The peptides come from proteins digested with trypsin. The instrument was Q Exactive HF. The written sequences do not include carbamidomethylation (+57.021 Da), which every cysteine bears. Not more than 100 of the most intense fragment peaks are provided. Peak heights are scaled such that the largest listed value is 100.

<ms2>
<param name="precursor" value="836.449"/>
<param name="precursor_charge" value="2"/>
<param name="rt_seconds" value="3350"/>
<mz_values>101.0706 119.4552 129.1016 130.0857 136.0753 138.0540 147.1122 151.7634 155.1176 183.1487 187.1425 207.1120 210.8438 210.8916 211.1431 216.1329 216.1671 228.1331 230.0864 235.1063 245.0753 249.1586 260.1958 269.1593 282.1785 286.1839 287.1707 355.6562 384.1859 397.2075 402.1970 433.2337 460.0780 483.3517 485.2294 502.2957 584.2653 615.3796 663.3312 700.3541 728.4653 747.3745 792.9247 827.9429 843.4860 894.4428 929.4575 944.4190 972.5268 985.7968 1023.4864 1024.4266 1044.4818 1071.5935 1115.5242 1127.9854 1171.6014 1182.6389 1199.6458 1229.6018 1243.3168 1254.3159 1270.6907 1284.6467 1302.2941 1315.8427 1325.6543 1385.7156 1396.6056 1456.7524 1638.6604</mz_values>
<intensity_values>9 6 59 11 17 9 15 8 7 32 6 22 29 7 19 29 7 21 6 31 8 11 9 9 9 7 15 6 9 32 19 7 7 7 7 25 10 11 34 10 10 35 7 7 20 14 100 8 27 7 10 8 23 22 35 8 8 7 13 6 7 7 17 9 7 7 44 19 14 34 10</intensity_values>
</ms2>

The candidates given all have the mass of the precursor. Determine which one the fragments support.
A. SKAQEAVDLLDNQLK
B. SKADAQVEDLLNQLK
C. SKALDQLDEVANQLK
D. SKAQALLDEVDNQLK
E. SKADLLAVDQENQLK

Option B, SKADAQVEDLLNQLK.

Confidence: 0.99
Ions assigned: {"101.0706": "imm. Q", "129.1016": "y1-H2O", "130.0857": "y1-NH3", "147.1122": "y1", "216.1329": "b2", "260.1958": "y2", "269.1593": "b3-H2O", "287.1707": "b3", "384.1859": "b4-H2O", "402.1970": "b4", "502.2957": "y4", "584.2653": "b6-NH3", "615.3796": "y5", "700.3541": "b7", "728.4653": "y6", "792.9247": "y14 2+", "827.9429": "parent-NH3 2+", "843.4860": "y7", "944.4190": "b9", "972.5268": "y8", "1071.5935": "y9", "1182.6389": "y10-NH3", "1199.6458": "y10", "1270.6907": "y11", "1284.6467": "b12", "1385.7156": "y12", "1456.7524": "y13"}